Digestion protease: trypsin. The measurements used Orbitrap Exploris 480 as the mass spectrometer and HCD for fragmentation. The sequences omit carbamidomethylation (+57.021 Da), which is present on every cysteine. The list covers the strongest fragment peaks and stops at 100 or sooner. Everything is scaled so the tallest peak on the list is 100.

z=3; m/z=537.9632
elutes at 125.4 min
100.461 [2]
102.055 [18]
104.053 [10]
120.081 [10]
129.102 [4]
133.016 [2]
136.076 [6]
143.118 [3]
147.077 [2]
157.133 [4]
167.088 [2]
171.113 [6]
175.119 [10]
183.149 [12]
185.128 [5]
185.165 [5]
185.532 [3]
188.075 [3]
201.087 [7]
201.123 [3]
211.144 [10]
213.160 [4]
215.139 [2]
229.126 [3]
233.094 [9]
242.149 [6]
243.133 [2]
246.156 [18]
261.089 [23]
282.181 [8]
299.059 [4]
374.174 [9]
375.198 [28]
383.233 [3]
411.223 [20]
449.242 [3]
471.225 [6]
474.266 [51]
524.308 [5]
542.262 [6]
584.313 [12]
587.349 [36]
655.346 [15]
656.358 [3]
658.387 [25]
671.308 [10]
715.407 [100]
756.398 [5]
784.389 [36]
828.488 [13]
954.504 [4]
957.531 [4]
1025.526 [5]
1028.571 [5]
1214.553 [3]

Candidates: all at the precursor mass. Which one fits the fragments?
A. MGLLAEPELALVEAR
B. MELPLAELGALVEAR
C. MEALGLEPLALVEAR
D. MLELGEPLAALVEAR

Option B. The b and y ions that match come to 8 for A, 17 for B, 9 for C and 9 for D.

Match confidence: 99%
Fragment matches: y7 = 715.41, y4 = 474.27, b7 = 784.39, y5 = 587.35, y3 = 375.20, y6 = 658.39, b2 = 261.09, internal PLAE = 411.22, y2 = 246.16, imm. E = 102.06, b6 = 655.35, y8 = 828.49, internal LP-CO = 183.15, b5 = 584.31, y1 = 175.12, internal LP = 211.14, imm. M = 104.05, b3 = 374.17, a2 = 233.09, internal PLA = 282.18, internal AE = 201.09, internal LG = 171.11, internal LGA = 242.15, b4 = 471.23, internal LV-CO = 185.17, b10 = 1025.53, internal PLAEL = 524.31, y10 = 1028.57, internal LA = 185.13, a7 = 756.40, internal LV = 213.16, y9 = 957.53, internal LA-CO = 157.13, internal LG-CO = 143.12, y2-NH3 = 229.13, internal EL-CO = 215.14, internal EL = 243.13